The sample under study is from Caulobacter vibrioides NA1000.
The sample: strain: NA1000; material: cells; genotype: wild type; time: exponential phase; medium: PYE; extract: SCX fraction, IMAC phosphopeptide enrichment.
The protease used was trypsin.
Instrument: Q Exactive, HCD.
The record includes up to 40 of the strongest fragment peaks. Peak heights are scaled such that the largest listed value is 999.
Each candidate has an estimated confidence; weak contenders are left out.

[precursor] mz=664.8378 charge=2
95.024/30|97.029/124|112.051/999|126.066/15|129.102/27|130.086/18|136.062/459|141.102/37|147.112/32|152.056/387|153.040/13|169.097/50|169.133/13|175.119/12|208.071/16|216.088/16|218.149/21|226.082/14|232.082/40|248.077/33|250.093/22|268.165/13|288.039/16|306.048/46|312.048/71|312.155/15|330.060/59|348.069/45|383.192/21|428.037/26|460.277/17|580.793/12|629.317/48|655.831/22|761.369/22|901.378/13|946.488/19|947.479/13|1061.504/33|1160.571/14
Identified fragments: 147.112 y1 +K | 218.149 y2 +A | 460.277 y4 +EL | 761.369 y7 +ADD | 946.488 y9 +GK | 1061.504 y10 +D | 1160.571 y11 +V | 580.793 y11++ | 629.317 y12++ +P | 169.097 b2 +AP | 268.165 b3 +V | 383.192 b4 +D | 129.102 y1-H2O | 130.086 y1-NH3 | 141.102 a2 | 655.831 p-H2O++
Matches:
#1 APVDGKADDELAK (fairly confident)
Theoretical neutral mass: 1327.6620 Da | Cleavages seen: 8 of 12 | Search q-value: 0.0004 | Observed mass: 1327.661 Da | Order not fixed by the main ion series: G5-K6, A7-D9, E10-L11